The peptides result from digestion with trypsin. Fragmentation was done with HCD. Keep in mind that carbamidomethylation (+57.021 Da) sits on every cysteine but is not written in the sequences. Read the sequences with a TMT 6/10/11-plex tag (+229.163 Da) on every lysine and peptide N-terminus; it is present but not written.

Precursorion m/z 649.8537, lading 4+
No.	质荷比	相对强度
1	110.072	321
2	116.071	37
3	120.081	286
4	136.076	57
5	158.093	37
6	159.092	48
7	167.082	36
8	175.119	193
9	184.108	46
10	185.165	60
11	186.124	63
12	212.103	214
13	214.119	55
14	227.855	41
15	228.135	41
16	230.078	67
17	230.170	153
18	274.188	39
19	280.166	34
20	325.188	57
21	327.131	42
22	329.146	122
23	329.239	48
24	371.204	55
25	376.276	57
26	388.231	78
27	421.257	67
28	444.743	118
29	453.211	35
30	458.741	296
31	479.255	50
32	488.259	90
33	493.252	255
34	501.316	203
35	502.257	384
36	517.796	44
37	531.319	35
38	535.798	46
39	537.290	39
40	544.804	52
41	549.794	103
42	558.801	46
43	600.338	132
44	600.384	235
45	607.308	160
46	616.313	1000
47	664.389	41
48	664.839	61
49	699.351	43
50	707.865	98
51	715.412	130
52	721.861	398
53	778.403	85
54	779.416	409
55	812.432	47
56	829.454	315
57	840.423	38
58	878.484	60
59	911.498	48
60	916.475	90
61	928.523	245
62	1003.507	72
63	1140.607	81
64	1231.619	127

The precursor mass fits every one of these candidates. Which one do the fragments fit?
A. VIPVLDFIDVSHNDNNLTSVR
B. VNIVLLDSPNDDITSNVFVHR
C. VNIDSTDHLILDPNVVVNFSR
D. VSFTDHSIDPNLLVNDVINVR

It is D, VSFTDHSIDPNLLVNDVINVR. Matched fragment ions of the b and y series: 3 for A, 2 for B, 2 for C and 21 for D.

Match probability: 0.99
Explained peaks:
  175.119 y1
  274.188 y2
  388.231 y3
  501.316 y4
  600.384 y5
  715.412 y6
  829.454 y7
  928.523 y8
  329.239 b1
  664.389 b4
  779.416 b5
  916.475 b6
  458.741 b6²⁺
  1003.507 b7
  502.257 b7²⁺
  558.801 b8²⁺
  1231.619 b9
  616.313 b9²⁺
  664.839 b10²⁺
  721.861 b11²⁺
  778.403 b12²⁺
  158.093 y1-NH3
  371.204 y3-NH3
  812.432 y7-NH3
  911.498 y8-NH3
  493.252 b7-H2O²⁺
  549.794 b8-H2O²⁺
  607.308 b9-H2O²⁺
  184.108 internal-PN-CO
  186.124 internal-VN-CO
  212.103 internal-PN
  214.119 internal-VN
  228.135 internal-NL
  230.078 internal-ND
  325.188 internal-PNL
  327.131 internal-DPN
  329.146 internal-VND
  453.211 internal-DHSI
  110.072 imm(H)
  120.081 imm(F)
  230.170 tag ion